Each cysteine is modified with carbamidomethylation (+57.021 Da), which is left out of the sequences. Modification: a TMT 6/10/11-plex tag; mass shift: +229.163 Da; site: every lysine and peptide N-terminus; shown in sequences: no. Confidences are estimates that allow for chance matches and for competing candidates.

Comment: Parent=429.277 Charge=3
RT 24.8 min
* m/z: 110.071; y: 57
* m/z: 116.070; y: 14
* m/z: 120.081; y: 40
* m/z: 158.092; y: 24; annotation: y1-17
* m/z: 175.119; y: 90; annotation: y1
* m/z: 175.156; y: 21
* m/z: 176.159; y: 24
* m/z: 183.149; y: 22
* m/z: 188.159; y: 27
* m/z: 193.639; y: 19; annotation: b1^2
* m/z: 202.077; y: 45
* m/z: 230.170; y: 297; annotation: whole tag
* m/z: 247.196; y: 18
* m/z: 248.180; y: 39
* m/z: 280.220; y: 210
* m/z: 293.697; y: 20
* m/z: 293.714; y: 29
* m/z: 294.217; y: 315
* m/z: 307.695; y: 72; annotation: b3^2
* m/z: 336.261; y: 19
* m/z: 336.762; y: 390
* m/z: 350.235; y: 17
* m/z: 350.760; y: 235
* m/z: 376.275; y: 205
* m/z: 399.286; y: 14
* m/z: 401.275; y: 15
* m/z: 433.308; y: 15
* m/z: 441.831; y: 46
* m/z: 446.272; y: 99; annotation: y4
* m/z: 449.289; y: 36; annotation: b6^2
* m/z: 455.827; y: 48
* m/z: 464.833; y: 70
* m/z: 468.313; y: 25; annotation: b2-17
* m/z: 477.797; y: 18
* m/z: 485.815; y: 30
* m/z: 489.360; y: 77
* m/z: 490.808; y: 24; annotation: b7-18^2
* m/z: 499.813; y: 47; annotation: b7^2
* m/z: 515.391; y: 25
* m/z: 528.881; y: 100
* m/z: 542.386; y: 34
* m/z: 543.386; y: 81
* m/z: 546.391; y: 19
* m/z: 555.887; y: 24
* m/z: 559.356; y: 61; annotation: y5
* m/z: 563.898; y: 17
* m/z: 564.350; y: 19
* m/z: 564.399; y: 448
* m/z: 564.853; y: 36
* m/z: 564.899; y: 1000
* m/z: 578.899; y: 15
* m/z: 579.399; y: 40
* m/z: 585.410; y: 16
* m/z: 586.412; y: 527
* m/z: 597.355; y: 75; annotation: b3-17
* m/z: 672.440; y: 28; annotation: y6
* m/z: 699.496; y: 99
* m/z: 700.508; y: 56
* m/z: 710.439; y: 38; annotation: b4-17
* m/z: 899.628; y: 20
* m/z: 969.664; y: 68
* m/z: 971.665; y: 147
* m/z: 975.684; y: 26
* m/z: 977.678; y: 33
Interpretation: RVEIIGTLR
Match confidence: 0.90
Calculated monoisotopic mass: 1284.8081 Da
Intensity explained: 16%
Residues the ladder does not order: V2-E3

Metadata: Sample origin: Chryseobacterium sp. P567. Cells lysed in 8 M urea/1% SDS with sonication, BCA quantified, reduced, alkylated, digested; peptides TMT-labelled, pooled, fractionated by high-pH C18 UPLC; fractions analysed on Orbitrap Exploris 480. Experimental condition: strain: WX1; material: cells; time: 24 h; medium: doxycycline degradation medium. The peptides result from digestion with trypsin. Measured on Orbitrap Exploris 480 (HCD).